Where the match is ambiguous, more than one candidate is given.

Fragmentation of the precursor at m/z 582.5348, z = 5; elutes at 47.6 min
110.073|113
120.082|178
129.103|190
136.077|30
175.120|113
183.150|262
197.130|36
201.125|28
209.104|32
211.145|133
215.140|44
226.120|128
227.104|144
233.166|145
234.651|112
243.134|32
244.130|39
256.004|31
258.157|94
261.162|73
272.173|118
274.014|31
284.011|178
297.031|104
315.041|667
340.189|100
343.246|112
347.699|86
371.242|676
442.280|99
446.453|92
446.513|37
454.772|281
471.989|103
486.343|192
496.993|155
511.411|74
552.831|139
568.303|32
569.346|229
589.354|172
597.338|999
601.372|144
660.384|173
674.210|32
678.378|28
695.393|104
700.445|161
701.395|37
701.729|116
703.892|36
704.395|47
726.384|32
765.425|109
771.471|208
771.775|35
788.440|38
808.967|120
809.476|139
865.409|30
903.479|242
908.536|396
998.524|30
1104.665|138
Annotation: 597.338 [b5]; 371.242 [b3]; 908.536 [y8]; 454.772 [y8(2+)]; 183.150 [int. LP-28]; 569.346 [a5]; 771.471 [y7]; 486.343 [y4]; 660.384 [y12(2+)]; 700.445 [y6]; 227.104 [int. PE]; 601.372 [y5]; 809.476 [y15(2+)+i]; 552.831 [y10(2+)]; 1104.665 [y10]; 211.145 [int. LP]; 808.967 [y15(2+)]; 175.120 [y1]; 110.073 [immonium H]; 234.651 [b4(2+)]; 343.246 [a3]; 695.393 [b12(2+)]; 340.189 [int. LPE]; 258.157 [b2]; 347.699 [b6(2+)]; 704.395 [y13(2+)+i]; 215.140 [int. TL]; 244.130 [int. DK]; 701.395 [y19(3+)]; 703.892 [y13(2+)]; 197.130 [int. PV]; 568.303 [int. PLELD]; 243.134 [int. LE]; 209.104 [int. HA]; 201.125 [int. IS]
Top candidate: RTLPEPLELDKPISTNPVHAVDVVLR (prob. 0.99)
Mods: none
Mass error: +6.7 ppm

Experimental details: Taxonomy: Homo sapiens. Acquired with HCD fragmentation.